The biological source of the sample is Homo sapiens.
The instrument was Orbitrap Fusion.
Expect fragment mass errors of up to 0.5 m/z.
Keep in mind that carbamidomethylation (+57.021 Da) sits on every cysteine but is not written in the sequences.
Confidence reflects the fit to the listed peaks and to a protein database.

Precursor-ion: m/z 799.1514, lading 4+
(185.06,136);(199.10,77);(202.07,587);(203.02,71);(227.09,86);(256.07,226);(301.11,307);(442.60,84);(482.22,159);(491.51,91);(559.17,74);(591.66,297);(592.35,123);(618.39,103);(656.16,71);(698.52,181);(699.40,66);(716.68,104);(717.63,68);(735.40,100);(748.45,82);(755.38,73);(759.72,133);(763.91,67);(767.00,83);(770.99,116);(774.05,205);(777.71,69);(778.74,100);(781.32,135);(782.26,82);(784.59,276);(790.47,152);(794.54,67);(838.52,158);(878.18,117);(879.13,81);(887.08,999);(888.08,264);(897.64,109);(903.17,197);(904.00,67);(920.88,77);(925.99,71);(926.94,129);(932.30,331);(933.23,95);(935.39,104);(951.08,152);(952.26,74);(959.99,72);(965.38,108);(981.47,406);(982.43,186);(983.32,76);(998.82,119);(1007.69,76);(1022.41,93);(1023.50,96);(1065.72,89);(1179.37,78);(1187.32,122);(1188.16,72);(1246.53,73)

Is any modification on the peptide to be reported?
Yes, a heavy SILAC label on K8, a heavy SILAC label on K21, a heavy SILAC label on K25 and a heavy SILAC label on R29.

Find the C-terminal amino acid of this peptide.
R, arginine.

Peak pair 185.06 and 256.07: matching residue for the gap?
Subtraction gives 71.01, which matches the residue mass of alanine (A) (71.04).

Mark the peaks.
- 185.06: y(1)
- 256.07: y(2)
- 482.22: y(4)
- 618.39: y(5)
- 981.47: y(8)
- 491.51: y(8)++
- 774.05: y(13)++
- 838.52: y(14)++
- 887.08: y(15)++
- 591.66: y(15)+++
- 951.08: y(17)++
- 1065.72: y(19)++
- 1187.32: y(21)++
- 903.17: y(24)+++
- 932.30: y(25)+++
- 202.07: b(2)
- 301.11: b(3)
- 935.39: b(9)
- 759.72: b(15)++
- 770.99: b(22)+++
- 965.38: b(19)-H2O++ or y(26)+++
- 982.43: y(8) 13C

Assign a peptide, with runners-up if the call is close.
* SNVVSPTK[+8.0142]NEDNGAPENSVEK[+8.0142]PHEK[+8.0142]PEAR[+10.0083] | firm

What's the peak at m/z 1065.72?
Identity of m/z 1065.72: y(19)++ - the last 19 residues (DNGAPENSVEKPHEKPEAR), charge 2+.

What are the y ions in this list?
y1, y2, y4, y5, y8, y13, y14, y15, y17, y19, y21, y24 and y25.